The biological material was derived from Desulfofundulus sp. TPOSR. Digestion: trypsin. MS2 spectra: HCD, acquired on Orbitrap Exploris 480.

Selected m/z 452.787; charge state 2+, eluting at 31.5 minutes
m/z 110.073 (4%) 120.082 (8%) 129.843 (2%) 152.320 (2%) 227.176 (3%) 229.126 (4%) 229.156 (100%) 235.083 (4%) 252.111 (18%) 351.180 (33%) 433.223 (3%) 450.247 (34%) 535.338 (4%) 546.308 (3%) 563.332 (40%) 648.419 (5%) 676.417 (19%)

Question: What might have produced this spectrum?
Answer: NHVVILPL
P(correct): 0.99

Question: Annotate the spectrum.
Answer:
m/z 110.073: imm(H)
m/z 227.176: internal-IL
m/z 229.156: y2
m/z 235.083: b2-NH3
m/z 252.111: b2
m/z 351.180: b3
m/z 433.223: b4-NH3
m/z 450.247: b4
m/z 535.338: a5
m/z 546.308: b5-NH3
m/z 563.332: b5
m/z 648.419: a6
m/z 676.417: b6

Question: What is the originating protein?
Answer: (2R)-sulfolactate sulfo-lyase subunit beta (SAMN02745219_00775, A0A1M6CVZ7, Desulfofundulus thermosubterraneus), residues 19 to 26.

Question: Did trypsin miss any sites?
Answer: No.

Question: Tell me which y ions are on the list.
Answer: y2.

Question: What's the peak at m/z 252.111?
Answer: The peak at m/z 252.111 is b2: the first 2 residues (NH), charge 1+.